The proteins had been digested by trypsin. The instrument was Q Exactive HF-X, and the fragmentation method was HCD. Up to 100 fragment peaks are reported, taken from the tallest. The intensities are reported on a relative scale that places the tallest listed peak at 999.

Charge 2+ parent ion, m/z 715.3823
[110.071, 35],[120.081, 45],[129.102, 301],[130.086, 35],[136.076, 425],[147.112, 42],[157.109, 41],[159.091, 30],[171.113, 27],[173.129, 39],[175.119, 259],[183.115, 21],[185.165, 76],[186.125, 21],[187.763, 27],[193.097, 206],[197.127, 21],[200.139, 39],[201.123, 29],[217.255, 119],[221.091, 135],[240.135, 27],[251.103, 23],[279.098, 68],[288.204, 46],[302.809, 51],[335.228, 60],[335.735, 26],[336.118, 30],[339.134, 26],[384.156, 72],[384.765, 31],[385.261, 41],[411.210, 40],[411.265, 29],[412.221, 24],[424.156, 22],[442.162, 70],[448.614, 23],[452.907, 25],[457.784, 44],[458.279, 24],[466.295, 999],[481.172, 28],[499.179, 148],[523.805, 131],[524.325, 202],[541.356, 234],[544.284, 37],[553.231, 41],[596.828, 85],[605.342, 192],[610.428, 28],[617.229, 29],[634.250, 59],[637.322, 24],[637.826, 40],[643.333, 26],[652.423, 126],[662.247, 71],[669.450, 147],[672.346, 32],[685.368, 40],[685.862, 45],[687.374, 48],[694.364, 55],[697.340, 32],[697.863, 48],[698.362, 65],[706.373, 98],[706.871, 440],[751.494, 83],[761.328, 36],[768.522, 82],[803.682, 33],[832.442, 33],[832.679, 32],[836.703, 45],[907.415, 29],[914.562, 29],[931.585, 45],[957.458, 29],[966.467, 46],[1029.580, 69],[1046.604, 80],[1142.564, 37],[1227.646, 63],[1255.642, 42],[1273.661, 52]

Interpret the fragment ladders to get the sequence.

In neutral form, the 2+ precursor at m/z 715.3823 has a mass of 1428.750 Da.

The y series goes from the C-terminus, and its starting value is water plus a proton (19.018):
y1 175.119: +156.101 = R
y2 288.204: +113.085 = L/I
y4 541.356: +253.152 = a gap, perhaps P + R
y5 669.450: +128.094 = K
y6 768.522: +99.072 = V
y7 931.585: +163.063 = Y
y8 1046.604: +115.019 = D
Mass difference, last y ion to MH+: 383.15 = a gap, not read here

b ions, from the N-terminus, starting at a proton (1.007):
b2 221.091: +220.084 = a gap, perhaps G + Y
b3 384.156: +163.065 = Y
b4 499.179: +115.023 = D
b5 662.247: +163.068 = Y
b6 761.328: +99.081 = V
b 1142.564: +381.236 = a gap, not read here
b 1255.642: +113.078 = L/I
From the last b ion to the whole peptide (MH+, less water): 156.10 = R

These steps get as far as [220.084 Da]YDYVK[253.152 Da]LR, leaving the gaps open. Leu and Ile weigh the same, so both are written L.

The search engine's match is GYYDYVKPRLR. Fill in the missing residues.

Gap 220.084 -> GY (220.085)
Gap 253.152 -> PR (253.154)
The whole peptide comes to 1428.751 Da, against 1428.750 measured.

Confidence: confident, 99%
Peak annotations:
136.076: immonium Y
157.109: y1-H2O
175.119: y1
193.097: a2
221.091: b2
251.103: int. YD-CO
279.098: int. YD
288.204: y2
335.228: y5++
384.156: b3
384.765: y6++
442.162: int. YYD
457.784: y7-NH3++
466.295: y7++
481.172: b4-H2O
499.179: b4
523.805: y8++
524.325: y4-NH3
541.356: y4
596.828: y9-NH3++
605.342: y9++
634.250: a5
652.423: y5-NH3
662.247: b5
669.450: y5
706.373: prec-H2O++
706.871: prec-NH3++
751.494: y6-NH3
761.328: b6
768.522: y6
914.562: y7-NH3
931.585: y7
1029.580: y8-NH3
1046.604: y8
1142.564: b9
1227.646: a10
1255.642: b10